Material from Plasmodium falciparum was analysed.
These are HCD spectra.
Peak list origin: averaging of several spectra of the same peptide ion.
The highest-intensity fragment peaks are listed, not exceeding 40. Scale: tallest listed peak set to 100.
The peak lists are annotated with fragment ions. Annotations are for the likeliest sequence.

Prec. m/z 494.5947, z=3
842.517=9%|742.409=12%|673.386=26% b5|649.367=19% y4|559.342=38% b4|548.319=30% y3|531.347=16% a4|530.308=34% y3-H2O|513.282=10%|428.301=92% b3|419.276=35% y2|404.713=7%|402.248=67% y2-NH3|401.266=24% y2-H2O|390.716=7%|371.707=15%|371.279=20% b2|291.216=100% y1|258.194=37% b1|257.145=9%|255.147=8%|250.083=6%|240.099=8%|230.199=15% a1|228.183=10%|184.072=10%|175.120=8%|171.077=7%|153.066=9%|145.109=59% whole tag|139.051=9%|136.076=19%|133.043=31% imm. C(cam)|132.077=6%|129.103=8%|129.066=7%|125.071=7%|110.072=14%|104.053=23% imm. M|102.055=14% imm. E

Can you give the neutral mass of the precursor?
The m/z less the proton mass (1.00728), all multiplied by 3, is 1480.762 Da.

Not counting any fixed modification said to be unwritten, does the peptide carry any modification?
Yes, it has an iTRAQ 4-plex tag on the N-terminus, carbamidomethylation on C6 and an iTRAQ 4-plex tag on K10.

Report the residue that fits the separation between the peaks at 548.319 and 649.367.
Delta = 101.048; match: threonine (T) (residue mass 101.048).

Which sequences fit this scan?
- (itraq4)-LIGMNC(cam)TEQK(itraq4) [very strong]

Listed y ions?
y1, y2, y3 and y4.